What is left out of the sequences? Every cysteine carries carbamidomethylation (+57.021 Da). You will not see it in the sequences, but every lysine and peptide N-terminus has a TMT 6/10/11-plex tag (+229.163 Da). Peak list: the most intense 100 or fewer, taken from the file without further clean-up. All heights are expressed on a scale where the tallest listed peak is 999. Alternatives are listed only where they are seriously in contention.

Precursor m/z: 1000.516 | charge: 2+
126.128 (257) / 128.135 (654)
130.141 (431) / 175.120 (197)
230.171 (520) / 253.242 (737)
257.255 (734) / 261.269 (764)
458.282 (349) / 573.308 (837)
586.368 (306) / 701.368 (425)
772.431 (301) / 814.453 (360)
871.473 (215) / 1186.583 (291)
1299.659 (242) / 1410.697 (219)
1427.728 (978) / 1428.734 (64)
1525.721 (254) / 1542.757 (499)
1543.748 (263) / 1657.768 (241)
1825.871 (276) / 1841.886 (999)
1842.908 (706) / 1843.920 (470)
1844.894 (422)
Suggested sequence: LN(deam)DQLGNNEGELANLR
Match confidence: 99%
Theoretical neutral mass: 1999.0173 Da; Intensity explained: 61%; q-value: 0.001; Protein match: Uncharacterized protein (MGAL_10B077567, A0A8B6HIW0); Location: 187-202; Taxon: Mytilus galloprovincialis; Precursor neutral mass: 1999.017 Da
Peak annotations: {"126.128": "reporter", "128.135": "reporter", "130.141": "reporter", "175.120": "y1+", "230.171": "cleaved tag", "458.282": "b2+", "573.308": "b3+", "586.368": "y5+", "701.368": "b4+", "772.431": "y7+", "814.453": "b5+", "871.473": "b6+", "1186.583": "y11+", "1299.659": "y12+", "1410.697": "y13-NH3+", "1427.728": "y13+", "1428.734": "y13+ 13C", "1525.721": "y14-NH3+", "1542.757": "y14+", "1543.748": "y14+ 13C", "1657.768": "y15+"}

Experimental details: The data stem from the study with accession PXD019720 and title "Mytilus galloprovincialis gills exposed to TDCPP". The sample under study is from Mytilus galloprovincialis. Digested with trypsin. The mass spectrometer used for acquisition was LTQ Orbitrap Elite.